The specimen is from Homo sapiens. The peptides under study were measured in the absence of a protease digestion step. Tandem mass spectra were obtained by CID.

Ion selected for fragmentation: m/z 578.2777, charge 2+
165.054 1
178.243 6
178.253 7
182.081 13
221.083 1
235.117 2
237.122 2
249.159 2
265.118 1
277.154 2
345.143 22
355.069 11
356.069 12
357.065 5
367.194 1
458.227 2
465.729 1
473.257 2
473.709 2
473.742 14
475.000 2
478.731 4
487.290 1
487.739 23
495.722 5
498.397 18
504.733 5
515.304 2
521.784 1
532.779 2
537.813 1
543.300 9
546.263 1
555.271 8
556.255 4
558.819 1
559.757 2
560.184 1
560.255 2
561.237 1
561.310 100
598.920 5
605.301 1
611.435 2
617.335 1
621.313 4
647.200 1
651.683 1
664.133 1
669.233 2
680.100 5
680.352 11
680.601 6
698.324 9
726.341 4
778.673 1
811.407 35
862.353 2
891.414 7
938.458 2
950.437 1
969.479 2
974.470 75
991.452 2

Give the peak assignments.
182.081 [y1]; 345.143 [y2]; 458.227 [y3]; 478.731 [b9-H2O 2+]; 487.739 [b9 2+]; 605.301 [y4]; 698.324 [b7]; 811.407 [b8]; 969.479 [y8]; 974.470 [b9]

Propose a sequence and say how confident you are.
- GEGGHLFLYY [highly likely, 95%]